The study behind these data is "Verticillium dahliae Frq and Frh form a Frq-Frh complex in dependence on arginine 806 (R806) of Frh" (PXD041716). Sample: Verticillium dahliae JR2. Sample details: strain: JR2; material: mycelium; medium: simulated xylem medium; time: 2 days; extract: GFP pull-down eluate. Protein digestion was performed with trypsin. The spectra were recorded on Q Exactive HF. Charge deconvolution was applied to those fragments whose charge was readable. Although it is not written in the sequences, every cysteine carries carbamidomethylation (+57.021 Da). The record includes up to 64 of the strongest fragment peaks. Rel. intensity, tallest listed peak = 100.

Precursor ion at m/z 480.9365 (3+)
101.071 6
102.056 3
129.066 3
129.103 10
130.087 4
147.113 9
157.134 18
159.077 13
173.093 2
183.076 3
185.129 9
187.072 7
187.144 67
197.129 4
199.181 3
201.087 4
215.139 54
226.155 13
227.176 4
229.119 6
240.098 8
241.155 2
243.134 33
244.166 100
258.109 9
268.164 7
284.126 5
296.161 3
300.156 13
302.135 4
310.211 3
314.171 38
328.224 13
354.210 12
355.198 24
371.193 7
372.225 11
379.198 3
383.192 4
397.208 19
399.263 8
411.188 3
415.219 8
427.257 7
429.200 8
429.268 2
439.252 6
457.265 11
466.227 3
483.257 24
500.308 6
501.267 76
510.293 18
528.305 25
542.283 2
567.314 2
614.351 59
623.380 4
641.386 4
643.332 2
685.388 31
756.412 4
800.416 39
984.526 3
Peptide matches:
1. TLLEAIDAIEQPK (99%)
Precursor error: +0.4 ppm | Explained intensity: 90% | Cleavages seen: 11 of 12 | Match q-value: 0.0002 | Observed mass: 1439.788 Da | Stretches of unproven order: T1-L2
Fragment assignments:
| m/z | ion |
|---|---|
| 101.071 | immonium Q |
| 102.056 | immonium E |
| 129.103 | y1-H2O |
| 130.087 | y1-NH3 |
| 147.113 | y1 |
| 157.134 | internal AI-CO |
| 159.077 | internal DA-CO |
| 173.093 | internal EA-CO |
| 183.076 | internal EA-H2O |
| 185.129 | internal AI |
| 187.072 | internal DA |
| 187.144 | a2 |
| 197.129 | b2-H2O |
| 199.181 | internal LL-CO |
| 201.087 | internal EA |
| 215.139 | b2 |
| 226.155 | y2-H2O |
| 227.176 | internal LL |
| 229.119 | internal ID |
| 240.098 | internal EQ-H2O |
| 243.134 | internal LE |
| 244.166 | y2 |
| 258.109 | internal EQ |
| 296.161 | internal LEA-H2O |
| 300.156 | internal AID |
| 310.211 | b3-H2O |
| 314.171 | internal LEA |
| 328.224 | b3 |
| 355.198 | y3-NH3 |
| 371.193 | internal IEQ |
| 372.225 | y3 |
| 427.257 | internal LLEA |
| 429.200 | internal EAID |
| 429.268 | a4 |
| 439.252 | b4-H2O |
| 457.265 | b4 |
| 483.257 | y4-H2O |
| 500.308 | a5 |
| 501.267 | y4 |
| 510.293 | b5-H2O |
| 528.305 | b5 |
| 614.351 | y5 |
| 623.380 | b6-H2O |
| 641.386 | b6 |
| 685.388 | y6 |
| 756.412 | b7 |
| 800.416 | y7 |